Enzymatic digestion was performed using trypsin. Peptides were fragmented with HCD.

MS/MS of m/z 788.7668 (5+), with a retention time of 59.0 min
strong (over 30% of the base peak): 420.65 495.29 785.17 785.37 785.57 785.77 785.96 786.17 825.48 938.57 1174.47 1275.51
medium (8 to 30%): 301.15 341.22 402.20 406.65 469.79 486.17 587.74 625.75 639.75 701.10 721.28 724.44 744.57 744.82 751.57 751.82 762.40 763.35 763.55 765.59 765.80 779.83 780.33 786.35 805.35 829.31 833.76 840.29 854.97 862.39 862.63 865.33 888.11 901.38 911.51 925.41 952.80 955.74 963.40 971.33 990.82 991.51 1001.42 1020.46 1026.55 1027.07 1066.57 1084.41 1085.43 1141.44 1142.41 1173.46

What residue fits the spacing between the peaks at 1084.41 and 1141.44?
The step is 57.03; glycine (G) has residue mass 57.02 and matches it.

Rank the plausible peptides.
1. (-17.03)-QC(+57.02)DRC(+57.02)HMLGHYTDAC(+57.02)TEIWRQYHLTTKPGPPK: 0.99

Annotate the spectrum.
341.22 → y3
420.65 → b6^2
469.79 → y9^2
486.17 → b7^2
495.29 → y5
639.75 → b10^2
721.28 → b11^2
724.44 → y7
785.17 → p-H2O^5
785.37 → p-NH3^5
785.57 → p-NH3^5+i
785.77 → p-NH3^5+2i
785.96 → p-NH3^5+3i
825.48 → y8
829.31 → b13^2
833.76 → y21^3
840.29 → b6
854.97 → y14^2
888.11 → y22^3
901.38 → b21^3
911.51 → y15^2
938.57 → y9
952.80 → y24^3
955.74 → b22^3
971.33 → b7
1001.42 → b23^3
1026.55 → y17^2
1084.41 → b8
1141.44 → b9

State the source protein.
Zinc finger CCHC domain-containing protein 7 (ZCCHC7, Q8N3Z6), residues 305 to 336.